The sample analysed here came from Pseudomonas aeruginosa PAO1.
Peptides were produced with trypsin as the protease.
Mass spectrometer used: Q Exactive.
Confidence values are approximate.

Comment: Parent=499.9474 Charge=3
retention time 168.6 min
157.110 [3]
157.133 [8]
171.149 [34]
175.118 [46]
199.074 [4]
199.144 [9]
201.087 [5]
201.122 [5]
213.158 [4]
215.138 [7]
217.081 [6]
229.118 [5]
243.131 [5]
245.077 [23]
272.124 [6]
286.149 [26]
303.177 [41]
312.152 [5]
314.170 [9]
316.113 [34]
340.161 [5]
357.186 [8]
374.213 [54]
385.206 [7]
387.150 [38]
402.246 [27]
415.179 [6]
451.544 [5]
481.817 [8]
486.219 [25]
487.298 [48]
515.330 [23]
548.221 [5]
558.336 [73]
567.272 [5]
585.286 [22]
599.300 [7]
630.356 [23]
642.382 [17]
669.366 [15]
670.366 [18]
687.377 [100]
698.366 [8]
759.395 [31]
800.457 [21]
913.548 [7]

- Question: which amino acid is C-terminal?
  Arginine, i.e. R.

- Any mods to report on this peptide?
  Nope.

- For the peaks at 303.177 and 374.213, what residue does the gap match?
  Gap of 71.036 observed, consistent with residue mass 71.037 for alanine (A).

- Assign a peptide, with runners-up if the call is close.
  VVDEAALIEALAQR
Assignment confidence: 99%

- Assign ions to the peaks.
  687.377 -> y6, 558.336 -> y5, 374.213 -> y3, 487.298 -> y4, 175.118 -> y1, 303.177 -> y2, 387.150 -> internal-DEAA, 171.149 -> a2, 316.113 -> internal-DEA, 286.149 -> y2-NH3, 245.077 -> internal-DE, 585.286 -> b6, 800.457 -> y7, 669.366 -> y6-H2O, 314.170 -> b3, 199.144 -> b2, 698.366 -> b7, 357.186 -> y3-NH3, 913.548 -> y8, 215.138 -> internal-IE-CO, 385.206 -> internal-EAAL, 272.124 -> internal-EAA, 415.179 -> internal-VDEA, 217.081 -> internal-DE-CO, 201.087 -> internal-EA, 567.272 -> b6-H2O, 243.131 -> internal-IE, 157.110 -> y1-H2O
Probable second peptide in the scan: AKLESLVEDLVQR (3+), giving 402.246 -> y3, 515.330 -> y4, 630.356 -> y5, 642.382 -> b6, 759.395 -> y6